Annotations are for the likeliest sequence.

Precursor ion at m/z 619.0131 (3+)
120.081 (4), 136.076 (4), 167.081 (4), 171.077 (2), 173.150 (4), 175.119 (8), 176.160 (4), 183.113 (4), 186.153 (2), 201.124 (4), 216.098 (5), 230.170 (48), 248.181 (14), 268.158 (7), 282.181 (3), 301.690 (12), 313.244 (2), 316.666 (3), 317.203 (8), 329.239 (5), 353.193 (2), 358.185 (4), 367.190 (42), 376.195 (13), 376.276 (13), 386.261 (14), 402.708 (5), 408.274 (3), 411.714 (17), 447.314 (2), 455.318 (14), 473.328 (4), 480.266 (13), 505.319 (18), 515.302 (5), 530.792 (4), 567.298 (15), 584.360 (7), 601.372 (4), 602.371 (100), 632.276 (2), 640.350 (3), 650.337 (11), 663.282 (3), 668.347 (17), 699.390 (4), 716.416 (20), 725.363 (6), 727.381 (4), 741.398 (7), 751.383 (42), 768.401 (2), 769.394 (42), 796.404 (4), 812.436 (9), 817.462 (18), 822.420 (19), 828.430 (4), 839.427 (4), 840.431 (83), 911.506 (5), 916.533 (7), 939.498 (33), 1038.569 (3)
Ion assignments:
y2+	505.319
y3+	602.371
y3++	301.690
y4+	716.416
y5+	817.462
y6+	916.533
b1+	317.203
b2+	480.266
b3+	567.298
b4+	668.347
b5+	769.394
b6+	840.431
b7+	939.498
b8+	1038.569
y3-H2O+	584.360
y4-NH3+	699.390
b4-H2O+	650.337
b5-H2O+	751.383
b6-H2O+	822.420
a4+	640.350
a5+	741.398
a6+	812.436
a7+	911.506
int. VT-H2O	183.113
int. VT	201.124
int. TN	216.098
int. PK[+229.1629]	455.318
Imm-Y	136.076
whole tag	230.170
Assignment: [+229.1629]-SYSTTAVVTNPK[+229.1629]E - 99%
Elemental formula: C76[13C]8H137N17[15N]2O27; Precursor mass error: +1.8 ppm; Matched intensity: 72%; Cleavages seen: 11 of 12; Source protein: Transthyretin (TTR, P02766); Organism: Homo sapiens; Precursor neutral mass: 1854.017 Da; Order not shown by the fragments: K12-E13

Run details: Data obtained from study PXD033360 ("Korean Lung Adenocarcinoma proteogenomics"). Origin (species): Homo sapiens. The sample: material: lung tissue; clinical group: never-smoker lung adenocarcinoma without EGFR or ALK alteration; extract: tryptic peptides, high-pH reversed-phase fraction, global proteome; fraction: 18. Proteins were proteolysed with trypsin. Fragmentation was carried out by HCD, with Q Exactive as the instrument.